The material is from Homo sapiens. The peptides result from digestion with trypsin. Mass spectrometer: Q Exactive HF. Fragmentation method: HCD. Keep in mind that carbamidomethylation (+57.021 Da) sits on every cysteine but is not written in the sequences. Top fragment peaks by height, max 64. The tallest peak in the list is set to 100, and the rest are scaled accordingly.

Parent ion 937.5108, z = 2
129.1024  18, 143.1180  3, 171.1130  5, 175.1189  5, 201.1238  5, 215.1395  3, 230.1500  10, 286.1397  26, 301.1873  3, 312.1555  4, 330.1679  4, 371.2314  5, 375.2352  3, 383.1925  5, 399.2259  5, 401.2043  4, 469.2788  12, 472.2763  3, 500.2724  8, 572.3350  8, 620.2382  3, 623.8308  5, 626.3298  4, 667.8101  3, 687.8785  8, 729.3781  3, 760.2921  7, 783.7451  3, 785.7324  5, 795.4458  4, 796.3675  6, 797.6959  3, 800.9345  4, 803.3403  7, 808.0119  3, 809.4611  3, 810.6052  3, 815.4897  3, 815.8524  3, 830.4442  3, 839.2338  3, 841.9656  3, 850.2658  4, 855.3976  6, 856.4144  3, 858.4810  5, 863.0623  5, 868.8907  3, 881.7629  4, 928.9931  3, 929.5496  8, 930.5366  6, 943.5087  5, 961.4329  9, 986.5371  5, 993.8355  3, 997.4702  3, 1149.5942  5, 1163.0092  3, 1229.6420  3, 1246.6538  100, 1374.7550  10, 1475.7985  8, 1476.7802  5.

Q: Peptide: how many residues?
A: It contains 16 residues.

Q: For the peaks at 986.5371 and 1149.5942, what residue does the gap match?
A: The gap amounts to 163.0571; the matching residue is tyrosine (Y) at residue mass 163.0633.

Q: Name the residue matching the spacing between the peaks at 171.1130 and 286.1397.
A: Difference 115.0267, in line with aspartate (D) (residue mass 115.0269).

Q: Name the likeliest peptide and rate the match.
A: AVDLTKPYQNQQLSIR (prob. 0.99)

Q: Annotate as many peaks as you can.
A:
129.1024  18 [?], 143.1180  3 [a2], 171.1130  5 [b2], 175.1189  5 [y1], 201.1238  5 [internal-LS], 215.1395  3 [internal-LT], 230.1500  10 [internal-TK], 286.1397  26 [b3], 301.1873  3 [?], 312.1555  4 [internal-DLT-18], 330.1679  4 [internal-DLT], 371.2314  5 [a4], 375.2352  3 [y3], 383.1925  5 [?], 399.2259  5 [b4], 401.2043  4 [?], 469.2788  12 [?], 472.2763  3 [a5], 500.2724  8 [b5], 572.3350  8 [?], 620.2382  3 [?], 623.8308  5 [y10^2], 626.3298  4 [?], 667.8101  3 [?], 687.8785  8 [y11^2], 729.3781  3 [?], 760.2921  7 [?], 783.7451  3 [?], 785.7324  5 [?], 795.4458  4 [?], 796.3675  6 [?], 797.6959  3 [?], 800.9345  4 [?], 803.3403  7 [?], 808.0119  3 [?], 809.4611  3 [?], 810.6052  3 [?], 815.4897  3 [?], 815.8524  3 [?], 830.4442  3 [?], 839.2338  3 [?], 841.9656  3 [?], 850.2658  4 [?], 855.3976  6 [?], 856.4144  3 [?], 858.4810  5 [y7], 863.0623  5 [?], 868.8907  3 [?], 881.7629  4 [?], 928.9931  3 [p-17^2], 929.5496  8 [?], 930.5366  6 [?], 943.5087  5 [?], 961.4329  9 [?], 986.5371  5 [y8], 993.8355  3 [?], 997.4702  3 [?], 1149.5942  5 [y9], 1163.0092  3 [?], 1229.6420  3 [?], 1246.6538  100 [y10], 1374.7550  10 [y11], 1475.7985  8 [y12], 1476.7802  5 [?].

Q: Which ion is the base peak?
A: m/z 1246.6538 is assigned as y10, that is, the last 10 residues (PYQNQQLSIR), charge 1+.

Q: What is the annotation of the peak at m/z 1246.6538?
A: The identity of the m/z 1246.6538 peak is y10: the last 10 residues (PYQNQQLSIR), charge 1+.

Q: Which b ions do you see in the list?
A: b2, b3, b4 and b5.

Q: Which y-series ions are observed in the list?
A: y1, y3, y7, y8, y9, y10, y11 and y12.